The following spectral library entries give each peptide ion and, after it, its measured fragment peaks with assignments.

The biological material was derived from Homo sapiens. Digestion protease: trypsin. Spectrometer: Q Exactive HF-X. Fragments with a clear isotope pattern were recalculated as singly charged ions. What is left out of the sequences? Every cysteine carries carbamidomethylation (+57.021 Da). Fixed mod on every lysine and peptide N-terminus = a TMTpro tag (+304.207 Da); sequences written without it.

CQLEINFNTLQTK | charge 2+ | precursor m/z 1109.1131
230.170 / 26
232.177 / 7
233.180 / 11
255.145 / 6
262.118 / 4 internal NF
272.172 / 8
305.214 / 22 cleaved tag
371.240 / 5
374.235 / 4
388.288 / 6
406.262 / 4
434.258 / 15
437.250 / 10 a1
451.320 / 44 y1
465.246 / 36 b1
482.272 / 5
500.285 / 4
552.368 / 47 y2
565.310 / 10 a2
593.304 / 45 b2
629.325 / 20
662.421 / 4 y3-H2O
663.400 / 13 y3-NH3
678.393 / 15 a3
680.427 / 32 y3
706.389 / 40 b3
793.511 / 22 y4
807.436 / 17 a4
818.402 / 4 b4-NH3
835.431 / 100 b4
839.431 / 4
894.559 / 15 y5
920.520 / 6 a5
948.516 / 46 b5
1008.602 / 15 y6
1034.563 / 5 a6
1039.548 / 5
1062.558 / 42 b6
1078.526 / 5
1155.670 / 11 y7
1181.632 / 6 a7
1209.626 / 17 b7
1252.693 / 6 y8-NH3
1264.623 / 8
1269.714 / 18 y8
1323.668 / 18 b8
1378.706 / 4
1382.800 / 9 y9
1406.707 / 7 b9-H2O
1424.718 / 10 b9
1465.744 / 4
1511.842 / 6 y10
1537.802 / 7 b10
1782.885 / 13
2039.045 / 7
2043.049 / 5
2045.073 / 4
2055.025 / 14
2060.075 / 4
2061.025 / 17
2063.048 / 5
2199.194 / 9
2216.138 / 14
2216.200 / 15
Match confidence: 99%